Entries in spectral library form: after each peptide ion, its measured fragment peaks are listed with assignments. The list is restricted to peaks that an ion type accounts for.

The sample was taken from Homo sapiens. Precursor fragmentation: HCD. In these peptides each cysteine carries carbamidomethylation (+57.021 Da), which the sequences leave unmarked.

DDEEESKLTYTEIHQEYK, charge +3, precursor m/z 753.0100
110.071	8	imm(H)
129.102	36	y1-H2O
130.086	13	y1-NH3
136.076	26	imm(Y)
147.113	21	y1
203.067	15	a2
203.103	4	int. TE-CO
231.061	40	b2
231.096	13	int. TE
241.082	10	int. EE-H2O
259.092	16	int. EE
265.118	4	int. TY
292.166	7	y2-H2O
310.176	100	y2
342.093	10	b3-H2O
360.103	25	b3
395.169	8	int. HQE
421.208	8	y3-H2O
439.219	9	y3
489.148	12	b4
549.267	7	y4-H2O
550.249	12	y4-NH3
567.278	26	y4
618.188	9	b5
704.337	61	y5
705.228	4	b6
817.420	42	y6
946.454	21	y7
974.438	16	b16^2
1029.440	11	b9-H2O
1210.562	14	y9
Reliability: almost certain, 99%